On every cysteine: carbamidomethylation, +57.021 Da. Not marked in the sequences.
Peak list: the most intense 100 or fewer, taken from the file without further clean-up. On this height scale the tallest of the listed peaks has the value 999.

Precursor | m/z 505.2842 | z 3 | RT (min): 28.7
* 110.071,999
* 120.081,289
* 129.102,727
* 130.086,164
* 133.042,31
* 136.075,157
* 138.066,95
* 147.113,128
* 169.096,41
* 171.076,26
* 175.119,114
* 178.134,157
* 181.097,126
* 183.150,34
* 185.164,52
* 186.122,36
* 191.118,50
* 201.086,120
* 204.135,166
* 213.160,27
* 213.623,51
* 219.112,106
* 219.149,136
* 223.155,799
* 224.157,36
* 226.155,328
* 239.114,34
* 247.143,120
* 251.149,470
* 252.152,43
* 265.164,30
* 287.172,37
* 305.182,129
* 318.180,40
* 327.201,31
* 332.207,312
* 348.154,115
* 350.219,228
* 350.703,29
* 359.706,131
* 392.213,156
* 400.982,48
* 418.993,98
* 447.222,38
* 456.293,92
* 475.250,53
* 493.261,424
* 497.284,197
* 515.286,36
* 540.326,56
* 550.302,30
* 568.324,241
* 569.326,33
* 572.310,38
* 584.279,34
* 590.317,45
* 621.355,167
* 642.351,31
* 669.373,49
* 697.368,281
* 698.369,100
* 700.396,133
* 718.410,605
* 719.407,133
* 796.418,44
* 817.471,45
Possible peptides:
#1 HIVFAEVPKTSTGK: 0.99
PTMs: none; Calculated monoisotopic mass: 1512.8300 Da; Mass error: +0.5 ppm; Explained intensity: 86%; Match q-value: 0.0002; From protein: 3-methylmercaptopropionyl-CoA ligase (SAMN04488557_2622, A0A1I7NLV0); Order not fixed by the main ion series: H1-I2
Peak labels: 110.07 (imm H); 120.08 (imm F); 129.10 (y1-H2O); 130.09 (y1-NH3); 147.11 (y1); 185.16 (int IV-CO); 186.12 (y2-H2O); 191.12 (int FA-CO); 201.09 (int AE); 204.14 (y2); 213.16 (int IV); 219.11 (int FA); 219.15 (int VF-CO); 223.16 (a2); 224.16 (a2 isotope); 226.16 (int PK); 247.14 (int VF); 251.15 (b2); 252.15 (b2 isotope); 287.17 (y3-H2O); 305.18 (y3); 318.18 (int VFA); 327.20 (int PKT); 332.21 (b3-H2O); 348.15 (int FAE); 350.22 (b3); 350.70 (y7-H2O^2+); 359.71 (y7^2+); 392.21 (y4); 447.22 (int VFAE); 475.25 (y5-H2O); 493.26 (y5); 497.28 (b4); 540.33 (a5); 568.32 (b5); 569.33 (b5 isotope); 621.36 (y6); 669.37 (a6); 697.37 (b6); 698.37 (b6 isotope); 700.40 (y7-H2O); 718.41 (y7); 719.41 (y7 isotope); 817.47 (y8)

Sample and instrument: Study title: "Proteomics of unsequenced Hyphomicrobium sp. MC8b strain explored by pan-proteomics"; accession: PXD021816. Taxonomy: Hyphomicrobium sp. MC8b. Sample conditions: strain: MC8b; material: cells; medium: mineral minimal medium; time: exponential phase; genome: PRJEB40967. Proteins were subjected to digestion with trypsin. Instrument: Q Exactive HF.